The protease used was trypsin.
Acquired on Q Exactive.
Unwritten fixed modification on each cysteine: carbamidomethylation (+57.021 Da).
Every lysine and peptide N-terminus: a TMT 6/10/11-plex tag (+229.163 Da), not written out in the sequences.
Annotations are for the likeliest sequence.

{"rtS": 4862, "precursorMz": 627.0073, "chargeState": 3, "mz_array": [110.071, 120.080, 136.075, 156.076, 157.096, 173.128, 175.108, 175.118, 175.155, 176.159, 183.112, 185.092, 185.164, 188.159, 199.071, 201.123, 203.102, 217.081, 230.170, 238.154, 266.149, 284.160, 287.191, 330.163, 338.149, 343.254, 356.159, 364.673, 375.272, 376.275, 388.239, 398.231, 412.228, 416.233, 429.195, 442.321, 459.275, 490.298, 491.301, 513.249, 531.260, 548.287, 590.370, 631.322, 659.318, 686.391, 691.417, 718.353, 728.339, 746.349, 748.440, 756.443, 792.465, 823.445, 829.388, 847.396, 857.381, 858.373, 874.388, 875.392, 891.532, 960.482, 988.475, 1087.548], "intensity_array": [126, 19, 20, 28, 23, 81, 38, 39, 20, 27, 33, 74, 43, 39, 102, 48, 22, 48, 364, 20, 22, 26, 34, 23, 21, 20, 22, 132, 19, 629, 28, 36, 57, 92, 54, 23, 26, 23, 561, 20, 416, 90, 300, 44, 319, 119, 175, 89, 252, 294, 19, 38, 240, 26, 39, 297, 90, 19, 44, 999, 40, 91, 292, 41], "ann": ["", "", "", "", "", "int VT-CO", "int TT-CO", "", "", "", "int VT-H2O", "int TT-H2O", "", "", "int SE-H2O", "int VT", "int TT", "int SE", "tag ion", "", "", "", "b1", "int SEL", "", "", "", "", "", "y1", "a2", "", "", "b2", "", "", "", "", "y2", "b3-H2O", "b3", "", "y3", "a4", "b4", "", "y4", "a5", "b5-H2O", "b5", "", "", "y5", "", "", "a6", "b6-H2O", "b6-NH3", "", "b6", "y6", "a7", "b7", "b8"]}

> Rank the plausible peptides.
GEDQSELVTTVDK
Probability: 99%
Alternative assignments: none

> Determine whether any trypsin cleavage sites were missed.
None were missed.

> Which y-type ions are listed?
y1, y2, y3, y4, y5 and y6.

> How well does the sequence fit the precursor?
The computed m/z is 627.0069; the error is therefore +0.7 ppm.

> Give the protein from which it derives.
LEM domain-containing protein 2 (LEMD2, Q8NC56), residues 340 to 352.